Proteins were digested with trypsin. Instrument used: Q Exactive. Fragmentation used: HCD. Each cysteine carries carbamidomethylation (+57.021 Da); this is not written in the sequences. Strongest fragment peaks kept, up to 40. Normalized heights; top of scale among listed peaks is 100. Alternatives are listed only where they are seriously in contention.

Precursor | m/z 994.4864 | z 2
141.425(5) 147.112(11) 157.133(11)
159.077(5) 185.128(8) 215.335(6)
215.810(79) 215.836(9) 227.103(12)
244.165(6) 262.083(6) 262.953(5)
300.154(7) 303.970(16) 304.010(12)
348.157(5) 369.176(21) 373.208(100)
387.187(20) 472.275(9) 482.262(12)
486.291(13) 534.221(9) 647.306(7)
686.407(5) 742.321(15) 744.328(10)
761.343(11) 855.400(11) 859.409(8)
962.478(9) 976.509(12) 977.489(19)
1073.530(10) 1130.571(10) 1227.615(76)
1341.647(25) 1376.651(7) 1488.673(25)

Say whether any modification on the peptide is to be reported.
Yes, it bears oxidation on M6.

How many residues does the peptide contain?
Length: 18 residues.

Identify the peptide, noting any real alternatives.
AIDSIM[+15.9949]NPGTLEEDIPEK, probability 90%

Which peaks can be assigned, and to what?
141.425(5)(n/a) 147.112(11)(y1) 157.133(11)(a2)
159.077(5)(internal GT) 185.128(8)(b2) 215.335(6)(n/a)
215.810(79)(n/a) 215.836(9)(n/a) 227.103(12)(internal PE)
244.165(6)(n/a) 262.083(6)(internal M[+15.9949]N) 262.953(5)(n/a)
300.154(7)(b3) 303.970(16)(n/a) 304.010(12)(n/a)
348.157(5)(internal SIM[+15.9949]) 369.176(21)(b4-H2O) 373.208(100)(y3)
387.187(20)(b4) 472.275(9)(n/a) 482.262(12)(b5-H2O)
486.291(13)(y4) 534.221(9)(n/a) 647.306(7)(b6)
686.407(5)(n/a) 742.321(15)(n/a) 744.328(10)(b7-NH3)
761.343(11)(b7) 855.400(11)(n/a) 859.409(8)(y7)
962.478(9)(precursor-CH4SO 2+) 976.509(12)(n/a) 977.489(19)(n/a)
1073.530(10)(y9) 1130.571(10)(y10) 1227.615(76)(y11)
1341.647(25)(y12) 1376.651(7)(n/a) 1488.673(25)(y13)